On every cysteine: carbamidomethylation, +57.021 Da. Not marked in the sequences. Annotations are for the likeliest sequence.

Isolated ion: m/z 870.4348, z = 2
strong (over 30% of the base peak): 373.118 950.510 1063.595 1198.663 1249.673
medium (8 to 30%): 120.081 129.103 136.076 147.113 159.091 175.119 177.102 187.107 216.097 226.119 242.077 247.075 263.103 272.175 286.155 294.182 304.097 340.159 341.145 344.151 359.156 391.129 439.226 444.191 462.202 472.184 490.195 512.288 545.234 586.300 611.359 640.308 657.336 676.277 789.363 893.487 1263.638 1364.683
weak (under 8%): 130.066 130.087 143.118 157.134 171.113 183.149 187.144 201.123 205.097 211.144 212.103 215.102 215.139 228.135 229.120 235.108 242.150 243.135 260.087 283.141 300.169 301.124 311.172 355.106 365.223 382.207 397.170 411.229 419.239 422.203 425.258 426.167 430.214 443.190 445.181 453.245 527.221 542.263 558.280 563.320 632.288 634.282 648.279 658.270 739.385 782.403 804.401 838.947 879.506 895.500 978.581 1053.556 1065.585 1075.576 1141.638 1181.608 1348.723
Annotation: y1 +K 147.113 | y2 +F 294.182 | y3 +A 365.223 | y4 +F 512.288 | y5 +V 611.359 | y8 +PNA 893.487 | y9 +G 950.510 | y10 +I 1063.595 | y11 +W 1249.673 | b2 +MD 247.075 | b3 +G 304.097 | b4 +S 391.129 | b5 +V 490.195 | b6 +W 676.277 | b7 +I 789.363 | y1-H2O 129.103 | y1-NH3 130.087 | b4-H2O 373.118 | b5-H2O 472.184 | b6-H2O 658.270 | a5 462.202 | a6 648.279 | int. IG-CO 143.118 | int. IG 171.113 | int. SV 187.107 | int. PN 212.103 | int. DGS-H2O 242.077 | int. DGS 260.087 | int. WI-CO 272.175 | int. PNA 283.141 | int. VW 286.155 | int. WI 300.169 | int. DGSV 359.156 | int. IGPN 382.207 | immonium F 120.081 | immonium W 159.091
Proposed peptide: MDGSVWIGPNAVFAFK as its M+1 isotope (confidence 90%)
Elemental formula: C82H119N19O21S; Cleavages seen: 12 of 15; Observed mass: 1738.855 Da (M+1 peak); Residues the ladder does not order: M1-D2, P9-A11

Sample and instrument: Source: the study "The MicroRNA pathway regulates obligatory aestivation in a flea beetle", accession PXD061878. Taxonomy: Psylliodes chrysocephalus. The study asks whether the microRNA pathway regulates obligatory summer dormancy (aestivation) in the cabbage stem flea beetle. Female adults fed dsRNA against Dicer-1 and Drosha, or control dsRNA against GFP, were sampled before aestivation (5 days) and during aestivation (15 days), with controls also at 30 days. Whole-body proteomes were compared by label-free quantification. Sample details: material: whole body, adult females (pool of 4). The enzyme used for digestion was trypsin. Mass spectrometer Q Exactive, fragmentation HCD.